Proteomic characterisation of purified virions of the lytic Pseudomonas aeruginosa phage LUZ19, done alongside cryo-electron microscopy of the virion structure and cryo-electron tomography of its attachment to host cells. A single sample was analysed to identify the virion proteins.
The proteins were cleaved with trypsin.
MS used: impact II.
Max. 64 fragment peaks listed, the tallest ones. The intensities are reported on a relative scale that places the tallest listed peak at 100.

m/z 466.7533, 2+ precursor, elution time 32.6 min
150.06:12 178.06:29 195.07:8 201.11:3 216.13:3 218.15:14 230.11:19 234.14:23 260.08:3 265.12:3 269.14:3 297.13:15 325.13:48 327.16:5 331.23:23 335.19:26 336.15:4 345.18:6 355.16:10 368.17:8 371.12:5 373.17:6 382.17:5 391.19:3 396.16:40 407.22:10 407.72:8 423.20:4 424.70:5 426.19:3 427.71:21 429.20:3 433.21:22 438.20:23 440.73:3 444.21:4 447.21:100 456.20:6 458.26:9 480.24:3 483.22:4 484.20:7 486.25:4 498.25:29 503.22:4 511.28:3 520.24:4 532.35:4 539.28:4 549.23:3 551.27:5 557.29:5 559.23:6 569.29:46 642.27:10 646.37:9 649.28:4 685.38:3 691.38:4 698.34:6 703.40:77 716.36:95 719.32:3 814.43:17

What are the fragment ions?
y2+ +AK (218.15), y3+ +L (331.23), y6+ +N(deam)SI (646.37), y7+ +G (703.40), b2+ +TQ (230.11), y7-H2O+ (685.38), y8-NH3+ (814.43), y8-H2O++ (407.22), y8-NH3++ (407.72), b7-NH3+ (698.34), internal GN(deam)S (260.08), internal GN(deam)SI (373.17)

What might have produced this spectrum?
TQGN(deam)SILAK - very likely

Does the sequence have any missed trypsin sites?
Zero.